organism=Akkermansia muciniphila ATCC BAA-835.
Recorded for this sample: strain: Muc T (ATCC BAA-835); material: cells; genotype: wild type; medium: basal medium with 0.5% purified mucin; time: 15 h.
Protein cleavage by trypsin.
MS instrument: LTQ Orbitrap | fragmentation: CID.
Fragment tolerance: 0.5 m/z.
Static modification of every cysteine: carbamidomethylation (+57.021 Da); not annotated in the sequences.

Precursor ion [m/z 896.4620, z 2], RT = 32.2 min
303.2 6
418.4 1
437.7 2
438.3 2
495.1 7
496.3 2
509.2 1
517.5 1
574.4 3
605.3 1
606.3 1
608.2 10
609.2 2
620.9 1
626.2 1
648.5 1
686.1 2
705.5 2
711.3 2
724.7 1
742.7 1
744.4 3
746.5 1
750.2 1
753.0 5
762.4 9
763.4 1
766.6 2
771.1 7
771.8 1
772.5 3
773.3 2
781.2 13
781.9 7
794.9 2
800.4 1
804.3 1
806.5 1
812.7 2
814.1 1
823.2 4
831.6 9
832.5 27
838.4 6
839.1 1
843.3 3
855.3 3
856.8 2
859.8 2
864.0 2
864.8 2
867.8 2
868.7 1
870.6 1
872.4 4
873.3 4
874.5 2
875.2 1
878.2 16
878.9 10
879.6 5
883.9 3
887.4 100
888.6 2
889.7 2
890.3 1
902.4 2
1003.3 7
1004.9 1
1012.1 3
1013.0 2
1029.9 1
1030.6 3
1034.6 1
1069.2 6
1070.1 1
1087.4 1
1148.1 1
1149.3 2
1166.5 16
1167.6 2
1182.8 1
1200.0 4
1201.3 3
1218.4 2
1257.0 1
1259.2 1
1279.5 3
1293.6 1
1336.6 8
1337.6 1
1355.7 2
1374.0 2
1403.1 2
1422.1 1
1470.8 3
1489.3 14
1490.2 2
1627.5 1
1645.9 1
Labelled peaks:
mz,ion
303.2,y2
574.4,y5
762.4,y7
1003.3,y9
1166.5,y10
1279.5,y11
1336.6,y12
753.0,y14²⁺
781.2,y15²⁺
831.6,y16²⁺
1030.6,b10
1489.3,b15
872.4,y8-H2O
873.3,y8-NH3
495.1,b6-H2O
608.2,b7-H2O
887.4,p-H2O²⁺
496.3,b6-H2O+i
609.2,b7-H2O+i
763.4,y7+i
1167.6,y10+i
1337.6,y12+i
1490.2,b15+i
Peptide matches:
1. ETGPAGLYLQGMGVDRK (firm)
PTMs: none
Molecular formula: C77H126N22O25S
Share of listed intensity explained: 53%
Bond coverage: 10 of 16
Observed mass: 1790.909 Da
Stretches of unproven order: P4-A5, L9-Q10, G11-M12, G13-D15, R16-K17